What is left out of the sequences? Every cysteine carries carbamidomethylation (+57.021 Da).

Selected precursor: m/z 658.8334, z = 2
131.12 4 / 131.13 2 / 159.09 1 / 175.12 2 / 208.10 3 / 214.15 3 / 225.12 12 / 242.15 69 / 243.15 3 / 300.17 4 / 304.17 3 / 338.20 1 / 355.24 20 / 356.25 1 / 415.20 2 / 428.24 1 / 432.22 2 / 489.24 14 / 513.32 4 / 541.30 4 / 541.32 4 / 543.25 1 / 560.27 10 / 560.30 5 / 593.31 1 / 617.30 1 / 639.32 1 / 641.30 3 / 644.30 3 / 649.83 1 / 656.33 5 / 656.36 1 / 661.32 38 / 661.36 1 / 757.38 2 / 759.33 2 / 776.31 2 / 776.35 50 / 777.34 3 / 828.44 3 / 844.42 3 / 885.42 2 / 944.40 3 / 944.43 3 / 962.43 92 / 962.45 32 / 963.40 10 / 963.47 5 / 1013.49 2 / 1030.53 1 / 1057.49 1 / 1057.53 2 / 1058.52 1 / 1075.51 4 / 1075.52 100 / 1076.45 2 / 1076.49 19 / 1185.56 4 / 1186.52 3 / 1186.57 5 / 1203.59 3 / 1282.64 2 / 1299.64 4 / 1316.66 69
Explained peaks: 159.09: immonium W, 175.12: y1, 214.15: a2, 225.12: b2-NH3, 242.15: b2, 300.17: LW internal, 304.17: y2, 355.24: b3, 415.20: y3-NH3, 432.22: y3, 489.24: y4, 541.32: b4, 543.25: y5-NH3, 560.27: y5, 639.32: b5-NH3, 644.30: y6-NH3, 649.83: precursor-H2O^2, 656.33: b5, 661.32: y6, 757.38: b6, 759.33: y7-NH3, 776.35: y7, 944.43: y8-H2O, 962.43: y8, 1013.49: b9, 1057.49: y9-H2O, 1075.51: y9, 1185.56: y10-H2O, 1186.57: y10-NH3, 1203.59: y10, 1316.66: precursor
First choice: LQLWDTAGQER
Conf.: low
Could also be: LQIWDTAGQER - low

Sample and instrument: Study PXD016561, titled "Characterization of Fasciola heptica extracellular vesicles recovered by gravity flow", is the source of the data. The sample was prepared from Fasciola hepatica. Experimental condition: material: extracellular vesicles from excretory-secretory products; time: adult stage, 5 h culture; extract: gravity flow dialysis isolation. The sample was digested using trypsin.